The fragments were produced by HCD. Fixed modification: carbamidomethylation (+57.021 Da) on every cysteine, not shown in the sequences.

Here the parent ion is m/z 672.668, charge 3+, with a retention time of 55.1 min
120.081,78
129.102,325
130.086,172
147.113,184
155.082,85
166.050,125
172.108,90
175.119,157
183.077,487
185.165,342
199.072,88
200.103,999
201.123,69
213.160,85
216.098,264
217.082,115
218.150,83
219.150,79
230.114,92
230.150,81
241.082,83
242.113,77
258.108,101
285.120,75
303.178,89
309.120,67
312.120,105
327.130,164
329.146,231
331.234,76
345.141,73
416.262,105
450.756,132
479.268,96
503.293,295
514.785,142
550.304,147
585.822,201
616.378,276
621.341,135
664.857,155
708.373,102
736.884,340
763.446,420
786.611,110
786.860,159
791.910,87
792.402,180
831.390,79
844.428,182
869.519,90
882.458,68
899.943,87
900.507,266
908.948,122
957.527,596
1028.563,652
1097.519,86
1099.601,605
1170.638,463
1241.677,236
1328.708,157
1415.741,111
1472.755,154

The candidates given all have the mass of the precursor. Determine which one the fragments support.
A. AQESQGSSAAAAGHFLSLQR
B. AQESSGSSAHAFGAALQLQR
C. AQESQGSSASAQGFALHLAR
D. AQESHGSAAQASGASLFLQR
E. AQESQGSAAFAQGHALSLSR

Chosen: A (AQESQGSSAAAAGHFLSLQR). b and y ions that find a matching peak: 28 for A, 7 for B, 15 for C, 8 for D and 11 for E.

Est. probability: 99%
Matched peaks: 120.081 = immonium F, 172.108 = a2+, 175.119 = y1+, 183.077 = b2-NH3+, 199.072 = ES-H2O internal, 200.103 = b2+, 201.123 = LS internal, 216.098 = SQ internal, 217.082 = ES internal, 230.114 = SAA internal, 258.108 = QE internal, 303.178 = y2+, 312.120 = b3-NH3+, 327.130 = QES-H2O internal, 329.146 = b3+, 345.141 = QES internal, 416.262 = y3+, 450.756 = y7++, 479.268 = y8++, 503.293 = y4+, 514.785 = y9++, 550.304 = y10++, 585.822 = y11++, 616.378 = y5+, 621.341 = y12++, 664.857 = y13++, 708.373 = y14++, 736.884 = y15++, 763.446 = y6+, 791.910 = y16-H2O++, 792.402 = y16-NH3++, 844.428 = y17++, 899.943 = y18-H2O++, 900.507 = y7+, 908.948 = y18++, 957.527 = y8+, 1028.563 = y9+, 1099.601 = y10+, 1170.638 = y11+, 1241.677 = y12+, 1328.708 = y13+, 1415.741 = y14+, 1472.755 = y15+